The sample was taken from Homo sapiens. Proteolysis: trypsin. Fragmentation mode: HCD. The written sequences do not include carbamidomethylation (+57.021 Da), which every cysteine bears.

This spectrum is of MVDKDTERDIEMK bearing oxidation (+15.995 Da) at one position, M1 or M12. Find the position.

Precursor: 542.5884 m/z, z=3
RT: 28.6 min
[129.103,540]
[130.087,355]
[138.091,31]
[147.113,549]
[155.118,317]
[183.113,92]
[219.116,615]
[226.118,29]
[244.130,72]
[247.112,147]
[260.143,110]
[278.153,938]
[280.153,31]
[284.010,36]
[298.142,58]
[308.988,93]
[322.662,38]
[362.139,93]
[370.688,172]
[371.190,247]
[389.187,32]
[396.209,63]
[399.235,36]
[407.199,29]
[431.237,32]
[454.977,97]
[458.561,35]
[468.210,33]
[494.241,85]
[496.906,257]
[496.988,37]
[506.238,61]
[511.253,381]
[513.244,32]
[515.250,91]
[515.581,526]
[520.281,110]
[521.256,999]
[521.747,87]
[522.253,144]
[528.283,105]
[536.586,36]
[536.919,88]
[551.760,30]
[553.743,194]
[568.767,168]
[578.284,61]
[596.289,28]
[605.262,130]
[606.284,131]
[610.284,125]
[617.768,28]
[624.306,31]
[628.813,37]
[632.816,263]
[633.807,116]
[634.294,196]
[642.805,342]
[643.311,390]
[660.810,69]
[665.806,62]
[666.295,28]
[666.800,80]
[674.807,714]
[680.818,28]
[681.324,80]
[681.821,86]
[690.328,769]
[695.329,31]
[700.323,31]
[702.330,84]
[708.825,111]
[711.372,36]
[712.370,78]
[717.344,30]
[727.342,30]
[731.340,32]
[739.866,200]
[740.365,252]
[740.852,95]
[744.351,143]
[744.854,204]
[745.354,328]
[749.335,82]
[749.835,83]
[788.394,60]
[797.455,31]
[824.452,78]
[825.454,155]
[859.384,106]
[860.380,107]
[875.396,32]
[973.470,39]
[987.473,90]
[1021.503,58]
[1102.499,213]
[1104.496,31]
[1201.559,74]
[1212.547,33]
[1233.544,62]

Site = M1; peptide = M[+15.9949]VDKDTERDIEMK. It is M1, and not M12, that fits y2 at 278.153, b11++ at 674.807 and y11++ at 690.328.

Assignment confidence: 99%
Labelled peaks: 129.103 = y1-H2O; 130.087 = y1-NH3; 147.113 = y1; 183.113 = b2-CH4SO; 219.116 = a2; 244.130 = int. DK; 247.112 = b2; 260.143 = y2-H2O; 278.153 = y2; 298.142 = b3-CH4SO; 362.139 = b3; 389.187 = y3-H2O; 396.209 = y6++; 407.199 = y3; 511.253 = y8++; 520.281 = y4; 521.256 = prec-CH4SO+++; 536.586 = prec-H2O+++; 536.919 = prec-NH3+++; 553.743 = b9++; 568.767 = y9++; 605.262 = b5; 610.284 = b10++; 624.306 = y10-NH3++; 632.816 = y10++; 665.806 = b11-H2O++; 666.295 = b11-NH3++; 674.807 = b11++; 681.324 = y11-H2O++; 681.821 = y11-NH3++; 690.328 = y11++; 739.866 = y12++; 740.365 = y12++ 13C; 1021.503 = y8; 1201.559 = b10-H2O